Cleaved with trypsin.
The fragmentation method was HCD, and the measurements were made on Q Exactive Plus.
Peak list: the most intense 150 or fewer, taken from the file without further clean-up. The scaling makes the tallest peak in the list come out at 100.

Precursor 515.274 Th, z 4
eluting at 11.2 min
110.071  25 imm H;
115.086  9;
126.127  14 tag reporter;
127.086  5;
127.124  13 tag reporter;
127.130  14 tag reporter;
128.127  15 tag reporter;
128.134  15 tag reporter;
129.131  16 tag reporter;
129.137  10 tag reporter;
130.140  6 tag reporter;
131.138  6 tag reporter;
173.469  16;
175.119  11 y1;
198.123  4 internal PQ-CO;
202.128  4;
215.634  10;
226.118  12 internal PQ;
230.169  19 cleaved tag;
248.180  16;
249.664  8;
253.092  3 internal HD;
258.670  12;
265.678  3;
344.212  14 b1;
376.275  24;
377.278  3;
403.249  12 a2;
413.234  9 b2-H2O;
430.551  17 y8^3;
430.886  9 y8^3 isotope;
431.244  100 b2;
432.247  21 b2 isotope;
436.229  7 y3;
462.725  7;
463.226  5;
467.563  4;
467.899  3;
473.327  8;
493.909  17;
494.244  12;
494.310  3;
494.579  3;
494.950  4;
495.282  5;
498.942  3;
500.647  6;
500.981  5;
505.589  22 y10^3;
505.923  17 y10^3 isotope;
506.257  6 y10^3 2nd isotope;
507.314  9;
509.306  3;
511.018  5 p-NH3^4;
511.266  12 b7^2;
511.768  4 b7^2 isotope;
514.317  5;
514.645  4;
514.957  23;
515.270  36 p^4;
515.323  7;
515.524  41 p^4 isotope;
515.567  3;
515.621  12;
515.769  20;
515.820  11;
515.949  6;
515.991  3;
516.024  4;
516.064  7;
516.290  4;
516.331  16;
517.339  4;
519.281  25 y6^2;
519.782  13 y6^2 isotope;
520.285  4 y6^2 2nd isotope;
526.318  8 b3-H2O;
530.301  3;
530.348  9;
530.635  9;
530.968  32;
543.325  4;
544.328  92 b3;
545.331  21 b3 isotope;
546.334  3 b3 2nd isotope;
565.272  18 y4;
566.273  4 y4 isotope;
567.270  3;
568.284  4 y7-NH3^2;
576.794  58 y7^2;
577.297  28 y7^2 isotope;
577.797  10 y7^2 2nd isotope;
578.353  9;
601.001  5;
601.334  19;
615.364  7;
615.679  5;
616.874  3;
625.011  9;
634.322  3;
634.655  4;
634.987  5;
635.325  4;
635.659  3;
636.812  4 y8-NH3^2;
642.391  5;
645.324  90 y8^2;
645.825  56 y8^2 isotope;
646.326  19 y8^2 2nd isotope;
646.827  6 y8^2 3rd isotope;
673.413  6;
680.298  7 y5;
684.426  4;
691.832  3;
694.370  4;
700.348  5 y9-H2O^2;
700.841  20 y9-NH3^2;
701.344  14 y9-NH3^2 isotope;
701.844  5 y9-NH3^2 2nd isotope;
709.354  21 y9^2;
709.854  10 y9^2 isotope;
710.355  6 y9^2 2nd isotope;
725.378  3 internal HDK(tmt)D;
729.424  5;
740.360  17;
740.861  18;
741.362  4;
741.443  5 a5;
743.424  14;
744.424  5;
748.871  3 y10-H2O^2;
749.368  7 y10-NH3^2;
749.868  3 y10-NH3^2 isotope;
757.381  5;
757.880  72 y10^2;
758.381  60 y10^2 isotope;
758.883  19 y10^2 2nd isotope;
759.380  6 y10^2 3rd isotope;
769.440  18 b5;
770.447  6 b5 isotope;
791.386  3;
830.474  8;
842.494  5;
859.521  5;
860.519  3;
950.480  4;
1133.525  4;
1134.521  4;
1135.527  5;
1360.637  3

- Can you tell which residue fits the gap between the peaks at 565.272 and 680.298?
  That is a gap of 115.026, so it matches aspartate (D) (residue mass 115.027).

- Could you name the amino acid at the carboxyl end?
  R, that is, arginine.

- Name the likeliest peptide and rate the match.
  #1 (tmt)-NSIPQHDK(tmt)DEFNR [almost certain]

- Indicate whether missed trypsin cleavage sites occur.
  Missed after K8; count 1.

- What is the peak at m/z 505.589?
  Assignment for m/z 505.589: y10^3, i.e. the last 10 residues (PQHDKDEFNR), charge 3+.